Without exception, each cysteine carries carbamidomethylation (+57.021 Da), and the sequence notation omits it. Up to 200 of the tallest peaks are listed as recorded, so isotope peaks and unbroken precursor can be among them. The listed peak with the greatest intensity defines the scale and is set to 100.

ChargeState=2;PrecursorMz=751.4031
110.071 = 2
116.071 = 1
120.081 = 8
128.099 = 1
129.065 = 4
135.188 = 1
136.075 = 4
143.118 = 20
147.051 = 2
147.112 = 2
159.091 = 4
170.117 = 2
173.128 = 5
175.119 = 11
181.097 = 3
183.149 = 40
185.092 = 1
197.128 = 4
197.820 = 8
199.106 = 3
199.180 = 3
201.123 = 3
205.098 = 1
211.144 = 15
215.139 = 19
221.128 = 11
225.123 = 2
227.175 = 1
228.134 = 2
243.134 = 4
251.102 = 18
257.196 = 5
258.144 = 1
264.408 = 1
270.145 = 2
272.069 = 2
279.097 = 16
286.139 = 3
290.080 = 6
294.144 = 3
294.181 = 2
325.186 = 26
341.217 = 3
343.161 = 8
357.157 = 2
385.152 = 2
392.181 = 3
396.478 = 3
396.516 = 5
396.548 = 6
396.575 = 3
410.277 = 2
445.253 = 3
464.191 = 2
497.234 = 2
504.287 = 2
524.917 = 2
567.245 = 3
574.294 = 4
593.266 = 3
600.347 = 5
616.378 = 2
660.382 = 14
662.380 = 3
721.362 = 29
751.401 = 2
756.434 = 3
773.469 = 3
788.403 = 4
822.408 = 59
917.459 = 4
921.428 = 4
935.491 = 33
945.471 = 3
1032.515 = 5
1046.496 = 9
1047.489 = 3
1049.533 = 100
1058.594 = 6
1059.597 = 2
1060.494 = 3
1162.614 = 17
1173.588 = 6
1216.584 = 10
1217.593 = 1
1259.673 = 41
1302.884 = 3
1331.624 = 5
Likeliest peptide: EIPINLTFEQAAR
Match probability: 99%
PTMs: none
Calculated mass: 1500.7936 Da
Explained intensity: 60%
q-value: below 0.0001
Neutral mass: 1500.792 Da
Labelled peaks:
175.119 → y1
445.253 → y4
574.294 → y5
721.362 → y6
822.408 → y7
935.491 → y8
1049.533 → y9
1162.614 → y10
1259.673 → y11
243.134 → b2
1032.515 → y9-NH3
225.123 → b2-H2O
662.380 → b6-H2O
215.139 → a2
751.401 → precursor^2+
183.149 → int IP-CO
211.144 → int IP
228.134 → int IN
325.186 → int PIN
341.217 → int INL
120.081 → imm. F

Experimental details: In terms of species, the sample is from Schistosoma mansoni. Sample details: material: esophageal fragment of adult worm; time: adult, 45 days after mouse infection. Digestion protease: trypsin. Note that the instrument was Q Exactive HF.